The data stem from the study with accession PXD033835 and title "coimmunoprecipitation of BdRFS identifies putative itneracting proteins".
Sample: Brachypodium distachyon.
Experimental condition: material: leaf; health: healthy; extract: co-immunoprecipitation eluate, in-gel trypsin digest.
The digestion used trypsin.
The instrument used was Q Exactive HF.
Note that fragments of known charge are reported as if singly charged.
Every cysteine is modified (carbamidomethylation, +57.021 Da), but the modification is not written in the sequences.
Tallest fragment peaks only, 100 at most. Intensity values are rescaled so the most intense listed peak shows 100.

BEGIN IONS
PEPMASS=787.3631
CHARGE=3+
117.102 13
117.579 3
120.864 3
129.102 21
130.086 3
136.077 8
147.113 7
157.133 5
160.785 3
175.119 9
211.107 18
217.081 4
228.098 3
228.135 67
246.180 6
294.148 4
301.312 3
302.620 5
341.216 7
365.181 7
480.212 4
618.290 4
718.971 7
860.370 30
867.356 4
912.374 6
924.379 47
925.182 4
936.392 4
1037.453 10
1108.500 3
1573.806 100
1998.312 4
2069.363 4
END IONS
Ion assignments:
147.113 → y1 +K
294.148 → y2 +M[Oxidation]
365.181 → y3 +A
480.212 → y4 +D
867.356 → y8
924.379 → y9 +G
1037.453 → y10 +L
1108.500 → y11 +A
228.135 → b2 +VQ
341.216 → b3 +L
129.102 → y1-H2O
130.086 → y1-NH3
860.370 → y9-CH4SO
211.107 → b2-NH3
618.290 → b11-NH3²⁺
217.081 → SE internal
136.077 → Y immonium
Top candidate: VQLADKYM[Oxidation]SEAALGDANSDAM[Oxidation]K
Probability correct: 0.90
Close rivals: none in contention
PTMs: oxidation on M8 and oxidation on M21; Calculated monoisotopic mass: 2359.0672 Da; Matched intensity: 57%; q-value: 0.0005; From protein: Ribulose bisphosphate carboxylase/oxygenase activase, chloroplastic (LOC100836073, I1IJ15); Location: 401-422; Protein's organism: Brachypodium distachyon; Stretches of unproven order: V1-Q2, A4-A11, D15-S18